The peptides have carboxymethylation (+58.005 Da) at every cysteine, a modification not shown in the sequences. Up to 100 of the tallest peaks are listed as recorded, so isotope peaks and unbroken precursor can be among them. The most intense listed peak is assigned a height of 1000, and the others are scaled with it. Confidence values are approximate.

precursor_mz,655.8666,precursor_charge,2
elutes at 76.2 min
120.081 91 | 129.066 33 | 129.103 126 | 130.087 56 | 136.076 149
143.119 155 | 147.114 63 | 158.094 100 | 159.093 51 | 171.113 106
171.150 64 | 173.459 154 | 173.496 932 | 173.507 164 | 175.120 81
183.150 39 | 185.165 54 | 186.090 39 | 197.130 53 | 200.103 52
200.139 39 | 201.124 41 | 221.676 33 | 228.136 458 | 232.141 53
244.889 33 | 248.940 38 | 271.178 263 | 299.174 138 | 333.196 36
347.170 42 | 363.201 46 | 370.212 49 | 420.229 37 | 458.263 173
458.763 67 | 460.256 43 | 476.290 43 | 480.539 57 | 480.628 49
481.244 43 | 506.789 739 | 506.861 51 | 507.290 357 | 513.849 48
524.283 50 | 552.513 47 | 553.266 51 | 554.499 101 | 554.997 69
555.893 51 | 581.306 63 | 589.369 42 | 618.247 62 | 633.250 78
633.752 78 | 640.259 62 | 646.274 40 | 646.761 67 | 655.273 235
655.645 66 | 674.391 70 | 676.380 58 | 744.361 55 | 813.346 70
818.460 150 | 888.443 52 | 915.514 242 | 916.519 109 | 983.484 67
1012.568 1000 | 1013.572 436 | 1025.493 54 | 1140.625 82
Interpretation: VAGAPPPQIFWK (99%)
Elemental formula: C65H95N15O14
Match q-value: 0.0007
Neutral mass: 1309.719 Da
Residues whose order the peaks leave open: V1-A2, P7-F10
Fragment ions: 1012.568 y8; 506.789 y8++; 228.136 b3; 1013.572 y8 iso1; 507.290 y8++ iso1; 271.178 a4; 915.514 y7; 458.263 y7++; 143.119 a2; 818.460 y6; 299.174 b4; 129.103 y1-H2O; 916.519 y7 iso1; 171.113 b2; 120.081 imm. F; 1140.625 y10; 458.763 y7++ iso1; 147.114 y1; 130.087 y1-NH3; 200.103 internal AGA; 159.093 imm. W; 200.139 a3; 420.229 internal PPPQ; 333.196 y2; 129.066 internal AG

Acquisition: The sample was sourced from Sus scrofa. Protease: trypsin. Acquisition instrument: Orbitrap Fusion.